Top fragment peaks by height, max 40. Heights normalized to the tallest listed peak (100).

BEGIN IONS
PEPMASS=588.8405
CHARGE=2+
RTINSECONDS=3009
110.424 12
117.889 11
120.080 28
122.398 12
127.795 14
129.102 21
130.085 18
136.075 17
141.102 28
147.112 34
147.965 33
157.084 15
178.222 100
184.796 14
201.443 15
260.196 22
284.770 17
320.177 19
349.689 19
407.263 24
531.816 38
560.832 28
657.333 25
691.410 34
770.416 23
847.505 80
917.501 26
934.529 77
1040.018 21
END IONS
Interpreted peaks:
- y1 +K, 147.112
- y2 +I, 260.196
- y3 +F, 407.263
- y6 +GNI, 691.410
- y8 +GV, 847.505
- y9 +S, 934.529
- b6, 657.333
- b7 +I, 770.416
- b8 +F, 917.501
- y1-H2O, 129.102
- y1-NH3, 130.085
- F immonium, 120.080
Possible sequences:
1. K(gg)SGVGNIFIK | 99%
Modified residues: a diglycine remnant of ubiquitin on K1
Chemical formula: C53H89N15O15
Calculated mass: 1175.6663 Da
Error: +0.2 ppm
Intensity explained: 50%
Cleavages seen: 7 of 9
Neutral mass: 1175.666 Da

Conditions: Sample: Homo sapiens. Experimental condition: strain: HEK293T; material: cells; genotype: mysterin ATPase mutant (K2426A/K2775A) overexpression; extract: K-ε-GG ubiquitin remnant peptide enrichment. The proteins underwent trypsin digestion. Acquisition details: instrument Orbitrap Fusion Lumos, fragmentation HCD.